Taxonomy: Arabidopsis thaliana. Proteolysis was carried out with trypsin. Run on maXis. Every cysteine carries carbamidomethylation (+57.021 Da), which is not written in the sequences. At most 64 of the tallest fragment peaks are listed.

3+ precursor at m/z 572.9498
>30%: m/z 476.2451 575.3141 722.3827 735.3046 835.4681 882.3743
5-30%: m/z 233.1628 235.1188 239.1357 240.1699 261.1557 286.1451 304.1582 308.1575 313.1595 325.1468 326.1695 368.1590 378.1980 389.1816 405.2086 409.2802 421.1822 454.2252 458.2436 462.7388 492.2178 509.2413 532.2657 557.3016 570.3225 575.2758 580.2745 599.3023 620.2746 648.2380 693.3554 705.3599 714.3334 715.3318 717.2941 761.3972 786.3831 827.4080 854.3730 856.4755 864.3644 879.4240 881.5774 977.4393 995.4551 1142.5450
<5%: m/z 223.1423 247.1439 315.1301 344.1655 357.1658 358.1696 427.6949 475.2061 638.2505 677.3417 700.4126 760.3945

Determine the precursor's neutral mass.
1715.828 Da, the result of (m/z minus 1.00728) times 3.

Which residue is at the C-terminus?
Arginine, R.

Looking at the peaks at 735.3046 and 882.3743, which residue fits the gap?
Between the peaks lies a gap of 147.0697, matching phenylalanine (F), for which the residue mass is 147.0684.

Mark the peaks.
y2 304.1582
y3 405.2086
y4 476.2451
y5 575.3141
y6 722.3827
y7 835.4681
b2 235.1188
b4 421.1822
b5 492.2178
b6 620.2746
b7 735.3046
b7^2 368.1590
b8 882.3743
b9 995.4551
y5-18 557.3016
y6-17 705.3599
b7-18 717.2941
b8-18 864.3644
b9-18 977.4393
a8 854.3730
int FV 247.1439
int AQD 315.1301

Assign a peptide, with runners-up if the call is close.
PHGEAQDFLFVATER (confidence 0.98)

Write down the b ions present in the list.
b2, b4, b5, b6, b7, b8 and b9.

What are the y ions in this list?
y2, y3, y4, y5, y6 and y7.

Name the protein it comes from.
DNA damage-binding protein 1b (DDB1B, O49552), residues 70 to 84; the same sequence is also encoded elsewhere (other genes: 3).